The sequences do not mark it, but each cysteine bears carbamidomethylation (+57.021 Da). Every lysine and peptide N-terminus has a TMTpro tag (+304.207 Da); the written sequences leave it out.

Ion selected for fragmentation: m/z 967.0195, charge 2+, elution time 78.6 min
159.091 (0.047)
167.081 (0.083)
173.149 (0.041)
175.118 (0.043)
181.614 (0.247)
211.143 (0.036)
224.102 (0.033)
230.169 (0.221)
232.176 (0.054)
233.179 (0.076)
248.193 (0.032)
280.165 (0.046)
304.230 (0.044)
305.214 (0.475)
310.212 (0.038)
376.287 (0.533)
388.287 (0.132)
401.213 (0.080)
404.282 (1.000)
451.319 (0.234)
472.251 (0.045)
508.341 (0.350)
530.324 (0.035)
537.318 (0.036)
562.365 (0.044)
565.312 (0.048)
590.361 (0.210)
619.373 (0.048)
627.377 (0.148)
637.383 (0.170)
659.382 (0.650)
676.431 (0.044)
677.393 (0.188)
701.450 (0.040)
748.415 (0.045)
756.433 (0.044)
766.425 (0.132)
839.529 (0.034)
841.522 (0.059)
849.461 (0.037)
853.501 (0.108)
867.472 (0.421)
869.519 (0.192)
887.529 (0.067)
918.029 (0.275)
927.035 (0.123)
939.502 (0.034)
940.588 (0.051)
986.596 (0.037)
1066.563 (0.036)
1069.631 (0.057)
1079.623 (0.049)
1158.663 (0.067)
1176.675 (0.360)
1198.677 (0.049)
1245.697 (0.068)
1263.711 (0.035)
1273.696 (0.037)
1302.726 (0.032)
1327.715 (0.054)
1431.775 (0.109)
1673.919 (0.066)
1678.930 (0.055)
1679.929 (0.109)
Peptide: VWS[Phospho]PLVTEEGK
P(correct): 99%
Modified residues: phosphorylation on S3; Precursor error: -0.5 ppm; Cleavages seen: 9 of 10; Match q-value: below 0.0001; Protein match: PDZ and LIM domain protein 1 (PDLIM1, O00151); Location: 88-98; Measured neutral mass: 1932.024 Da; Residues the ladder does not order: L5-V6
Peak identities: 159.091 W immonium; 211.143 internal PL; 305.214 cleaved tag; 310.212 internal PLV; 376.287 a1; 404.282 b1; 451.319 y1; 508.341 y2; 562.365 a2; 590.361 b2; 619.373 y3-H2O; 637.383 y3; 659.382 b3-H3PO4; 748.415 y4-H2O; 756.433 b4-H3PO4; 766.425 y4; 849.461 y5-H2O; 867.472 y5; 869.519 b5-H3PO4; 918.029 prec-H3PO4^2; 1066.563 b6; 1069.631 b7-H3PO4; 1079.623 y7; 1158.663 y8-H2O; 1176.675 y8; 1198.677 b8-H3PO4; 1245.697 y9-H3PO4; 1327.715 b9-H3PO4; 1431.775 y10-H3PO4

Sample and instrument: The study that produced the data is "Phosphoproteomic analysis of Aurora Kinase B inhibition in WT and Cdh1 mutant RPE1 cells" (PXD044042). Origin (species): Homo sapiens. Proteins were cut into peptides with trypsin. Setup: Orbitrap Eclipse, HCD.